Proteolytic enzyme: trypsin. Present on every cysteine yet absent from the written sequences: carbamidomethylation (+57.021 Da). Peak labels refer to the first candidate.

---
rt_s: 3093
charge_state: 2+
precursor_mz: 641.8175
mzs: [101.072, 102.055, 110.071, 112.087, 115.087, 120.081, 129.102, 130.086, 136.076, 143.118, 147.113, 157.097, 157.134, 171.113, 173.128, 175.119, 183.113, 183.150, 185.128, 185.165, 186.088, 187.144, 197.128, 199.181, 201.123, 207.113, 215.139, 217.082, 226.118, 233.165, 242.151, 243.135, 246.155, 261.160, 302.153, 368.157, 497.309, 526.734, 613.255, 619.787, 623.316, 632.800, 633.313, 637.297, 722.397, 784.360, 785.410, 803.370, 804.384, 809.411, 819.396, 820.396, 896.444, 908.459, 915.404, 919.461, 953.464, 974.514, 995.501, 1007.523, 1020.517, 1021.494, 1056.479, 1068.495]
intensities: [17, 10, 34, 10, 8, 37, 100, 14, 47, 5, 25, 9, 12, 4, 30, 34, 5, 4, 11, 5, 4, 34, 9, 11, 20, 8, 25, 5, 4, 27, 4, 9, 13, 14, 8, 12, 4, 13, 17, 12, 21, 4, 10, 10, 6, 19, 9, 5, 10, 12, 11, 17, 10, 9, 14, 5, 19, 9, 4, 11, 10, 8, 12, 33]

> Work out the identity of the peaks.
imm. E 102.055
imm. R-NH3 112.087
imm. F 120.081
y1 175.119
a2 187.144
b2-H2O 197.128
b2 215.139
y5 623.316
p-H2O(2+) 632.800
p-NH3(2+) 633.313
y6 722.397
y7 809.411
y8 896.444
y9 953.464
y10 1068.495

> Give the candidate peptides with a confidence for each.
LTDGSSVTFAER - 99%
Apparently also in the isolation window: TEHMFFDEAR (2+, m/z 641.78): y2 246.155, b3 368.157, y5 637.297, y6 784.360, y7 915.404